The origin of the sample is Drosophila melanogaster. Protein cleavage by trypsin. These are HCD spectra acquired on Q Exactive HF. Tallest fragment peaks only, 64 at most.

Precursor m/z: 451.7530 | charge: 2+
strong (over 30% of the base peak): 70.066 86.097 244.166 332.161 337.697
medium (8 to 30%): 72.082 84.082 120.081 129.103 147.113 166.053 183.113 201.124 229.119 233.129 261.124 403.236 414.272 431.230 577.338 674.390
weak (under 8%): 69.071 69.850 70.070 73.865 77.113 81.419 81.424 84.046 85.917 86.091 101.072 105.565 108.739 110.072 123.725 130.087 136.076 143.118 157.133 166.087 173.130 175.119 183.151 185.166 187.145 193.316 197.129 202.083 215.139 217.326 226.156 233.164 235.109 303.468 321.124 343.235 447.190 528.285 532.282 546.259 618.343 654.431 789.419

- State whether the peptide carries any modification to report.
  Modifications to report: none.

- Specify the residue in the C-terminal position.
  Lysine, i.e. K.

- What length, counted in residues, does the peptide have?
  8 residues in total.

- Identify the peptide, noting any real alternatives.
  IDPYAVPK
Posterior probability: 99%

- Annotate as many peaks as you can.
  86.097 → imm. L/I
244.166 → y2+
337.697 → y6++
332.161 → internal PYA
70.066 → imm. P
431.230 → internal PYAV
201.124 → a2+
674.390 → y6+
229.119 → b2+
577.338 → y5+
233.129 → internal PY-CO
147.113 → y1+
72.082 → imm. V
414.272 → y4+
129.103 → y1-H2O+
84.082 → imm. K-NH3
261.124 → internal PY
447.190 → internal DPYA
136.076 → imm. Y
130.087 → y1-NH3+
226.156 → y2-H2O+
343.235 → y3+
789.419 → y7+
528.285 → internal PYAVP
235.109 → internal YA
197.129 → internal VP